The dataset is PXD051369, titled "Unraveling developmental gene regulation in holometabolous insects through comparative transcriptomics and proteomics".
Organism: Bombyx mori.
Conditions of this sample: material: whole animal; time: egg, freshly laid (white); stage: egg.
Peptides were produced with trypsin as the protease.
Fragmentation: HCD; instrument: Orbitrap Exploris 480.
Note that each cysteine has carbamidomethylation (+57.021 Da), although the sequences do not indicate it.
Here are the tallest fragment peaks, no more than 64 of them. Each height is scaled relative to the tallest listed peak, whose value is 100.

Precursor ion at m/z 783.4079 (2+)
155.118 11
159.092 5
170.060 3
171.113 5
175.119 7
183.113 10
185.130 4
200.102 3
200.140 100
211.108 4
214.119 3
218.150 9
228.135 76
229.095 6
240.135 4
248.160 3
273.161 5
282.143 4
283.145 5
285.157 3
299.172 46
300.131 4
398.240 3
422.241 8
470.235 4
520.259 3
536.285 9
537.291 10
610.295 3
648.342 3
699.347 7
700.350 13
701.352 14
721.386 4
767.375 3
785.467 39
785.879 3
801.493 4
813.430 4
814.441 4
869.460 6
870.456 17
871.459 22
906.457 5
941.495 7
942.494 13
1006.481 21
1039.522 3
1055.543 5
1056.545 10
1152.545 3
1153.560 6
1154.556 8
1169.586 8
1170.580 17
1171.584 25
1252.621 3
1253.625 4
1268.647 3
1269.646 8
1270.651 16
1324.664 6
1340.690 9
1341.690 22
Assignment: NIAVNNAGLYNGFAK
Probability: 99%
Elemental formula: C70H108N20O21
Share of listed intensity explained: 40%
Backbone bonds with an ion: 8 of 14
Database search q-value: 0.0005
Residues whose order the peaks leave open: N1-I2, N5-A7, G8-L9, G12-F13, A14-K15
Fragment matches: y2 at 218.150, y4 at 422.241, y5 at 536.285, y6 at 699.347, y8 at 869.460, b2 at 228.135, b3 at 299.172, b4 at 398.240, b2-NH3 at 211.108, b3-NH3 at 282.143, a2 at 200.140, internal AVN at 285.157, internal NNA at 300.131